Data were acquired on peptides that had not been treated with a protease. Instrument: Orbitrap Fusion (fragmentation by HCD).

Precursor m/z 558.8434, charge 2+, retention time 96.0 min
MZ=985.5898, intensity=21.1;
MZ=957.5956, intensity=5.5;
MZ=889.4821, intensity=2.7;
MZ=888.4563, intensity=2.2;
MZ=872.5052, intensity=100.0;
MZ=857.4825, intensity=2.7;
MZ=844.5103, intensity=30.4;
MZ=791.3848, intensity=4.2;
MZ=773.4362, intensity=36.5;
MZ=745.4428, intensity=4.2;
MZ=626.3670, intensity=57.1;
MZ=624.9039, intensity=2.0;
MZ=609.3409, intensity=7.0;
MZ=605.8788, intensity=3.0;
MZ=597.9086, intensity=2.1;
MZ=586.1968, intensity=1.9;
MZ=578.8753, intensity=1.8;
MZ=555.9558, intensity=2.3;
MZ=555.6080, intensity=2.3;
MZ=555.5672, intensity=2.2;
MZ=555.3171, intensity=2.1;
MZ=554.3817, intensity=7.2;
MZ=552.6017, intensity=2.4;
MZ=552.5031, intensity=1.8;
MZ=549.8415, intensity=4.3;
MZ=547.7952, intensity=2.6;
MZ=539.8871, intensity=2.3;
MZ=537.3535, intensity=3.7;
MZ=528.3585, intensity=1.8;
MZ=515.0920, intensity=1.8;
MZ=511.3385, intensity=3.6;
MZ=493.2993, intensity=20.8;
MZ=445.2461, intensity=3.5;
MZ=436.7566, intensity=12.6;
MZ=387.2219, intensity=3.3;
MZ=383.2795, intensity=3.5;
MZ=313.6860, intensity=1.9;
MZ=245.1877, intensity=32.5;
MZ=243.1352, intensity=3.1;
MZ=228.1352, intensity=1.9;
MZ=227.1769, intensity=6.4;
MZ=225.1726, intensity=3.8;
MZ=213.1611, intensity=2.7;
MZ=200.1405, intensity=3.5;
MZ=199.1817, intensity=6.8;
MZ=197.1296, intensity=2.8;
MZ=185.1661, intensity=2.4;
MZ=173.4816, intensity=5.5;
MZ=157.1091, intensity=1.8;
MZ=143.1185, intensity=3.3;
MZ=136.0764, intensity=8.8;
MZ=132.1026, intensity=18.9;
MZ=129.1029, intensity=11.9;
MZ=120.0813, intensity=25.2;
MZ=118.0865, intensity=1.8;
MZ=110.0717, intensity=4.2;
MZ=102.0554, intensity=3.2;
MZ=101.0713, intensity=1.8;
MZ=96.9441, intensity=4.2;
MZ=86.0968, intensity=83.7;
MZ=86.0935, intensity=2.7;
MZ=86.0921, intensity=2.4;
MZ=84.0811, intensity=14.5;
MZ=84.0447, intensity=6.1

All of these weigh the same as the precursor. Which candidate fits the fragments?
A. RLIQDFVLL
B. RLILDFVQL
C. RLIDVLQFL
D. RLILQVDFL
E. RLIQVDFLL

A

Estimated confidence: high
Peak assignments:
m/z 84.0447: imm. Q-NH3
m/z 86.0968: imm. L/I
m/z 101.0713: imm. Q
m/z 120.0813: imm. F
m/z 132.1026: y1
m/z 185.1661: int VL-CO
m/z 213.1611: int VL
m/z 227.1769: y2-H2O
m/z 245.1877: y2
m/z 313.6860: b5 2+
m/z 383.2795: b3
m/z 387.2219: b6 2+
m/z 436.7566: b7 2+
m/z 493.2993: b8 2+
m/z 511.3385: b4
m/z 549.8415: prec-H2O 2+
m/z 609.3409: b5-NH3
m/z 626.3670: b5
m/z 745.4428: a6
m/z 773.4362: b6
m/z 844.5103: a7
m/z 872.5052: b7
m/z 957.5956: a8
m/z 985.5898: b8